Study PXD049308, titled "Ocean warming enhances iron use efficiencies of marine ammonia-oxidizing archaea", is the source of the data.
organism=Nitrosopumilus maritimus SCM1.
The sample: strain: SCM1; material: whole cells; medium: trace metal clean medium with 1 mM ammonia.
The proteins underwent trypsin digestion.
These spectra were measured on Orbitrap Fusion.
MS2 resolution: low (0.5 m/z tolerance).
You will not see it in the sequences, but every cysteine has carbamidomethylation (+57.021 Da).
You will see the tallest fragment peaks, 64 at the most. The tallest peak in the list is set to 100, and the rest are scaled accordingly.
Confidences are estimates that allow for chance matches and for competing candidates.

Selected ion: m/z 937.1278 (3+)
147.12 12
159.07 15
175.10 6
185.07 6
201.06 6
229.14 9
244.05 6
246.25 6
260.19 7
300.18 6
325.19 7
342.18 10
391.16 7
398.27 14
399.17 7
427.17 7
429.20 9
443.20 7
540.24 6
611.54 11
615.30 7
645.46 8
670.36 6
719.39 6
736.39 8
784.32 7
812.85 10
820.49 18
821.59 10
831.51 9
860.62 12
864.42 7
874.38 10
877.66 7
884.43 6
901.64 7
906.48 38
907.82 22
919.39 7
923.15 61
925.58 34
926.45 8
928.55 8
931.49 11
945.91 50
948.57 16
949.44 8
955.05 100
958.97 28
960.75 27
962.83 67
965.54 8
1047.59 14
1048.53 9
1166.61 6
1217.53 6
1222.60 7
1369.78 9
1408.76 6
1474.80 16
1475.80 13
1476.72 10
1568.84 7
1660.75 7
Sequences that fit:
1. NNAEWWAAGQIDDGSFVQGIQYLVK	0.90
Mods: none | Intensity explained: 23% | Backbone bonds with an ion: 11 of 24 | From protein: Peptidase (Nmar_1648, A9A1M9) | Location: 490-514 | Precursor neutral mass: 2808.362 Da
Annotation: y1 (147.12) | y2 (246.25) | y7 (820.49) | y8 (948.57) | y9 (1047.59) | y14 (1568.84) | b2 (229.14) | b3 (300.18) | b4 (429.20) | b5 (615.30) | b13++ (736.39) | y3-NH3 (342.18) | y18-H2O++ (960.75) | b6-NH3 (784.32) | a2 (201.06) | W immonium (159.07) | y7 isotope (821.59) | y8 isotope (949.44) | y9 isotope (1048.53)